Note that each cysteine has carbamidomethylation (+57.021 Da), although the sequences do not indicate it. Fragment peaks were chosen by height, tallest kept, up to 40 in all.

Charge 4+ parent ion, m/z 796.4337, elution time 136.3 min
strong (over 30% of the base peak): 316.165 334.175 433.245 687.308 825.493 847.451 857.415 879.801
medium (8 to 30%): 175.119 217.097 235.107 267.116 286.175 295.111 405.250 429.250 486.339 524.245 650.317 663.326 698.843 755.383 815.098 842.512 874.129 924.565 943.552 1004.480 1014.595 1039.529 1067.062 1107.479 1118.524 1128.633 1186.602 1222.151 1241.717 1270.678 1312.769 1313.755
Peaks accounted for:
* 175.119 = y1+ +R
* 486.339 = y4+ +VIV
* 842.512 = y7+ +LQD
* 943.552 = y8+ +T
* 1014.595 = y9+ +A
* 1128.633 = y10+ +N
* 1241.717 = y11+ +L
* 1312.769 = y12+ +A
* 1067.062 = y20++
* 1222.151 = y23++ +PNV
* 815.098 = y23+++
* 1270.678 = y24++ +P
* 847.451 = y24+++
* 879.801 = y25+++ +P
* 235.107 = b2+ +FS
* 334.175 = b3+ +V
* 433.245 = b4+ +V
* 825.493 = y7-NH3+
* 217.097 = b2-H2O+
* 316.165 = b3-H2O+
* 405.250 = a4+
* 286.175 = SVV internal
Plausible peptides:
  FSVVIPPPNVTGSLHMGHALNATLQDVIVR	0.99
Formula: C143H232N40O40S
Monoisotopic mass: 3181.7070 Da
Explained intensity: 67%
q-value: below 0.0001
Protein: Valine--tRNA ligase (valS, O67411)
Residues the ladder does not order: F1-S2, P8-V10, T11-H18, L24-D26, V27-V29

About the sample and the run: The sample was prepared from Aquifex aeolicus. The sample: strain: VF5; material: cells; medium: SME mineral medium with thiosulfate under H2/CO2; time: late exponential phase; extract: total protein extract (5% SDS), S-Trap digestion. Digestion enzyme: trypsin. Acquisition details: instrument Q Exactive, fragmentation HCD.